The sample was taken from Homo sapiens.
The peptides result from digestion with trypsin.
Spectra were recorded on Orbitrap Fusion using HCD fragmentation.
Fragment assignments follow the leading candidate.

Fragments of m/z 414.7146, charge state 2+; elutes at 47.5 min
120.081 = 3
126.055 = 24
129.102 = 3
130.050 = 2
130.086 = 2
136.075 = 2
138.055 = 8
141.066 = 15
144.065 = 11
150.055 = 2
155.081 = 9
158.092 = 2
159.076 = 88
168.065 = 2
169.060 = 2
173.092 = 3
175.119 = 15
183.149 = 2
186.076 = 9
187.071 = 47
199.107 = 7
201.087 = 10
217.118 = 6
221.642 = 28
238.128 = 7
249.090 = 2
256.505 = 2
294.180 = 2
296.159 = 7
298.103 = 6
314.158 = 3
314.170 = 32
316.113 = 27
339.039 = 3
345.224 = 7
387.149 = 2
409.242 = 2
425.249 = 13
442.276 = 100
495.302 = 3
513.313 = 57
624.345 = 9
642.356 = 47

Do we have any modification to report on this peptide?
Nope.

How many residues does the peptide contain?
The peptide is 8 residues long.

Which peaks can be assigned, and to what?
155.081 is int(PG), 158.092 is y1-NH3, 159.076 is a2, 169.060 is b2-H2O, 173.092 is int(AE-CO), 175.119 is y1, 187.071 is b2, 201.087 is int(AE), 221.642 is y4^2, 298.103 is b3-H2O, 316.113 is b3, 345.224 is y3, 387.149 is b4, 425.249 is y4-NH3, 442.276 is y4, 513.313 is y5, 624.345 is y6-H2O, 642.356 is y6

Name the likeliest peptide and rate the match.
DAEAPGIR (99%)

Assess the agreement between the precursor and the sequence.
With a calculated m/z of 414.7141, the error comes to +1.1 ppm.

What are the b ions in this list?
b2, b3 and b4.

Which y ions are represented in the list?
y1, y3, y4, y5 and y6.